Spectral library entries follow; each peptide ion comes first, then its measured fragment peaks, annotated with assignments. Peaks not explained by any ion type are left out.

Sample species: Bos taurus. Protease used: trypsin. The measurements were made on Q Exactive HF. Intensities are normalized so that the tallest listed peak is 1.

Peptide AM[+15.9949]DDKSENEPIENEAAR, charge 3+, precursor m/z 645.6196
155.082 <0.07> = b2-CH4SO; 175.119 <0.15> = y1; 183.149 <0.31> = internal PI-CO; 211.145 <0.13> = internal PI; 219.081 <0.16> = b2; 244.093 <0.08> = internal EN; 315.131 <0.13> = internal NEA; 317.193 <0.12> = y3; 386.167 <0.22> = internal NEAA; 450.233 <0.52> = y8 2+;
560.277 <0.37> = y5; 567.218 <0.11> = b10 2+; 671.310 <0.09> = y6-H2O; 689.321 <0.79> = y6; 793.306 <0.07> = b7; 802.402 <0.30> = y7; 849.885 <0.08> = y15-H2O 2+; 899.458 <1.00> = y8; 907.348 <0.09> = b8; 1036.390 <0.18> = b9
Confidence: 99%